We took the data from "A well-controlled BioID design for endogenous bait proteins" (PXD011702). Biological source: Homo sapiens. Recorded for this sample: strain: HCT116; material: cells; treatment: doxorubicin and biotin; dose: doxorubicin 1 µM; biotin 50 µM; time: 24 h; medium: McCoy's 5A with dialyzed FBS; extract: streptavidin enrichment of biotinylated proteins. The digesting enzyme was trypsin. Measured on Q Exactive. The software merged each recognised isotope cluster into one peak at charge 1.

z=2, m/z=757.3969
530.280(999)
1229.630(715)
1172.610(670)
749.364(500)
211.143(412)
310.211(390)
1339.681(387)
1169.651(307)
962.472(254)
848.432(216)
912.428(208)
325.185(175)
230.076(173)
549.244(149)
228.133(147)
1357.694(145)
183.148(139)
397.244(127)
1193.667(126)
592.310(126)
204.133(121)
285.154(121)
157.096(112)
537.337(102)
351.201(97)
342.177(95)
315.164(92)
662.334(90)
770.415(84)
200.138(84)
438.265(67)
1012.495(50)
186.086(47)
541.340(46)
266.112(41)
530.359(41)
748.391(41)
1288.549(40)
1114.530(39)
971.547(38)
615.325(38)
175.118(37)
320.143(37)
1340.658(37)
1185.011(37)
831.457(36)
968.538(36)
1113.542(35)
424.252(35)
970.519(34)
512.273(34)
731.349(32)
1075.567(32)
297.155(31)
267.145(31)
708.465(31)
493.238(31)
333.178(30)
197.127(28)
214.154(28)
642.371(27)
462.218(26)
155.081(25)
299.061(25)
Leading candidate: GVQGPLNVSLSEEGK [secure]
Elemental formula: C64H108N18O24
Mass error: +0.6 ppm
Explained intensity: 58%
Bond coverage: 12 of 14
Protein match: Nucleoprotein TPR (TPR, P12270)
Peptide ends: one end was not made by the enzyme
Annotation:
  155.081 int(GP)
  157.096 b2
  183.148 int(PL-CO)
  186.086 int(QG)
  200.138 int(VQ-CO)
  204.133 y2
  211.143 int(PL)
  228.133 int(VQ)
  267.145 b3-H2O
  285.154 b3
  315.164 y3-H2O
  325.185 int(PLN)
  333.178 y3
  342.177 b4
  424.252 int(PLNV)
  462.218 y4
  549.244 y5
  615.325 y12++
  662.334 y6
  731.349 y7-H2O
  748.391 parent-H2O++
  749.364 y7
  848.432 y8
  962.472 y9
  1075.567 y10
  1172.610 y11
  1229.630 y12
  1339.681 y13-H2O
  1340.658 y13-NH3
  1357.694 y13